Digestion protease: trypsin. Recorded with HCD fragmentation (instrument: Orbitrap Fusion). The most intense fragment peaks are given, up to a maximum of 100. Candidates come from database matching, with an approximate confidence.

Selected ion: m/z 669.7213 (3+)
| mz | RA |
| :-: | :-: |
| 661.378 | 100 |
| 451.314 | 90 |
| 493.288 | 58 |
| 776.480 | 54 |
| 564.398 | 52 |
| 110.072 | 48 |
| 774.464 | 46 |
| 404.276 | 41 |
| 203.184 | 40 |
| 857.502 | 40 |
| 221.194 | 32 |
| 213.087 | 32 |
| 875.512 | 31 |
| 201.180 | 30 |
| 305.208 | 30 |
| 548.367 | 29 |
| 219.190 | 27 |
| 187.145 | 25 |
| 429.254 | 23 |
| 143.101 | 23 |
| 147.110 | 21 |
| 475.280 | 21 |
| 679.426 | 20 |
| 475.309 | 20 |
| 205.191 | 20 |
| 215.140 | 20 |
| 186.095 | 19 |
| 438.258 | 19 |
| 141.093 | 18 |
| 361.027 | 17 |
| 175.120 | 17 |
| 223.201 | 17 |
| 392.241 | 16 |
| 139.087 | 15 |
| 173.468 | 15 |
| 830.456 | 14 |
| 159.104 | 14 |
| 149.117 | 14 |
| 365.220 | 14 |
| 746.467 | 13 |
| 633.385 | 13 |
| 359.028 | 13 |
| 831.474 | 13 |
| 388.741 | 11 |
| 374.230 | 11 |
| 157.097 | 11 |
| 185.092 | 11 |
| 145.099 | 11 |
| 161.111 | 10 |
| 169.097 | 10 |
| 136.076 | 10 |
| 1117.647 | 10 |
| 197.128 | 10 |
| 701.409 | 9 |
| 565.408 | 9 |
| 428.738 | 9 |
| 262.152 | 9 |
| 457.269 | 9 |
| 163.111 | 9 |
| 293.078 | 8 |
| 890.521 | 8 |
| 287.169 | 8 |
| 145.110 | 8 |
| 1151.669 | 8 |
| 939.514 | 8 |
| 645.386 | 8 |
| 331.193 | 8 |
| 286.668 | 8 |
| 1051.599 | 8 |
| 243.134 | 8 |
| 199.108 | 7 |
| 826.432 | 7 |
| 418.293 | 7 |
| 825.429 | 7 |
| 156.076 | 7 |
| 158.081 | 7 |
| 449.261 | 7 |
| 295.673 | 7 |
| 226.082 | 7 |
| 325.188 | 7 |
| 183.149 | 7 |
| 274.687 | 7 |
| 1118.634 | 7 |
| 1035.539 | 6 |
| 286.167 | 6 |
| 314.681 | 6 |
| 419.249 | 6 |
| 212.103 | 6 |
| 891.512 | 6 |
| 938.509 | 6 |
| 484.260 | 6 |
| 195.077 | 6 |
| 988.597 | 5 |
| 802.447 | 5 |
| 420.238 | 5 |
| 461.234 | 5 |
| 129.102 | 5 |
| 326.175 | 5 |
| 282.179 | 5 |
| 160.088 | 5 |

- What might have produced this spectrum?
  (itraq8)-STPAITLENPDIK(itraq8) (prob. 99%)

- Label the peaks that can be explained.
  282.179 PAI internal | 388.741 y4^2 | 392.241 b1 | 451.314 y1 | 475.280 b2-H2O | 493.288 b2 | 564.398 y2 | 633.385 a4 | 661.378 b4 | 679.426 y3 | 746.467 a5 | 774.464 b5 | 776.480 y4 | 857.502 b6-H2O | 875.512 b6 | 890.521 y5 | 988.597 b7 | 1117.647 b8

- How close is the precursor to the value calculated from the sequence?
  Theoretical m/z 669.7243; mass error -4.4 ppm.

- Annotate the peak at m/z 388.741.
  For m/z 388.741, the assignment is y4^2: the last 4 residues (PDIK), charge 2+.